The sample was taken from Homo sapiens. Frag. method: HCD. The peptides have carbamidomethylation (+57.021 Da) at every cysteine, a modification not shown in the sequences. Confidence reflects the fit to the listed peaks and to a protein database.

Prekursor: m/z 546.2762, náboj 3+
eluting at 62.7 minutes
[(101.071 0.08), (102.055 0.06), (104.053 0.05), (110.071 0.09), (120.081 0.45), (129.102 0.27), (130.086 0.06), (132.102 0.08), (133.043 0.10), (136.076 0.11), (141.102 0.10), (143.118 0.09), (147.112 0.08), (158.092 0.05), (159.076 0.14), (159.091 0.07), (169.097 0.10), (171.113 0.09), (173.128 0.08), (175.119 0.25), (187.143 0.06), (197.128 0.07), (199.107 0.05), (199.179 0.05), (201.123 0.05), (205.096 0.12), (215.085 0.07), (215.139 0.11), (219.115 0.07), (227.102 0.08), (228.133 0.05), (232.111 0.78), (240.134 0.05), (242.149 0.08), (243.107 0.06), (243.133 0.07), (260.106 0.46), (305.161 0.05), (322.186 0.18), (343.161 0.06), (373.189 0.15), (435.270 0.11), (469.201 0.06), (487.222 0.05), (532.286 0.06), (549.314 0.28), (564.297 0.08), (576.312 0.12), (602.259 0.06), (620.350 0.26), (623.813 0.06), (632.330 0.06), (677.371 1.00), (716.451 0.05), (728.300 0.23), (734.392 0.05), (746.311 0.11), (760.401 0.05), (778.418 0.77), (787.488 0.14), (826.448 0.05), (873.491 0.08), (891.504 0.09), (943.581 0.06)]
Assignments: 175.119 is y1 | 322.186 is y2 | 435.270 is y3 | 549.314 is y4 | 620.350 is y5 | 677.371 is y6 | 778.418 is y7 | 891.504 is y8 | 260.106 is b2 | 373.189 is b3 | 602.259 is b6 | 746.311 is b8 | 158.092 is y1-NH3 | 305.161 is y2-NH3 | 532.286 is y4-NH3 | 760.401 is y7-H2O | 873.491 is y8-H2O | 623.813 is y13-H2O^2 | 728.300 is b8-H2O | 133.043 is a1 | 232.111 is a2 | 143.118 is int(IG-CO) | 159.076 is int(TG) | 171.113 is int(IG) | 173.128 is int(SL-CO) | 187.143 is int(LT-CO) | 197.128 is int(LT-H2O) | 201.123 is int(SL) | 215.139 is int(LT) | 228.133 is int(NI) | 243.107 is int(GAN) | 343.161 is int(IGGD) | 120.081 is immonium F
Match: CVIGGDGSLTGANIFR - 50%; alternatively CVIGGDGSLTGANLFR - 50%
Precursor neutral mass: 1635.807 Da